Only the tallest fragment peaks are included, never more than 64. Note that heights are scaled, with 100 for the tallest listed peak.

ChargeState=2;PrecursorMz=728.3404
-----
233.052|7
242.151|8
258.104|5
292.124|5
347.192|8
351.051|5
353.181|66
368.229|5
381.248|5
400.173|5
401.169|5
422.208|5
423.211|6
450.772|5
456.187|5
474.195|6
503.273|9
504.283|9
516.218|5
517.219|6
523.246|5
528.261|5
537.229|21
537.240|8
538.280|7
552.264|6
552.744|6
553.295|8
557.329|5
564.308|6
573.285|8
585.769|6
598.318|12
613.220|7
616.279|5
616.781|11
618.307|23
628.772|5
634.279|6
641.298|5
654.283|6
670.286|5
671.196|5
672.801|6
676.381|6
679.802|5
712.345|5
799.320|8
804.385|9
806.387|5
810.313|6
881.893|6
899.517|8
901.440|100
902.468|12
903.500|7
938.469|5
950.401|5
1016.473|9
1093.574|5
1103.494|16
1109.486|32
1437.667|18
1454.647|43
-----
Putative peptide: (-17.03)-QLQSDPWDGVEAK
Posterior probability: 0.99
Monoisotopic mass: 1454.6678 Da
Error: -1.0 ppm
Backbone bonds with an ion: 8 of 12
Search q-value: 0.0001
Order taken from the database: Q1-L2, G9-V10, E11-K13
Annotation:
242.151	LQ internal
347.192	y(3)
353.181	b(3)
401.169	DGVE internal
422.208	b(4)-H2O
456.187	PWDG internal
503.273	y(5)
537.229	b(5)-H2O
616.279	y(11)++
618.307	y(6)
634.279	b(6)-H2O
804.385	y(7)
901.440	y(8)
1016.473	y(9)
1103.494	y(10)
1109.486	b(10)

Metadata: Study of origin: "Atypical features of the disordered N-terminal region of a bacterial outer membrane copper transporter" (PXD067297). Derived from Caulobacter vibrioides NA1000. Enzymatic digestion was performed using trypsin. MS/MS acquired on timsTOF Pro.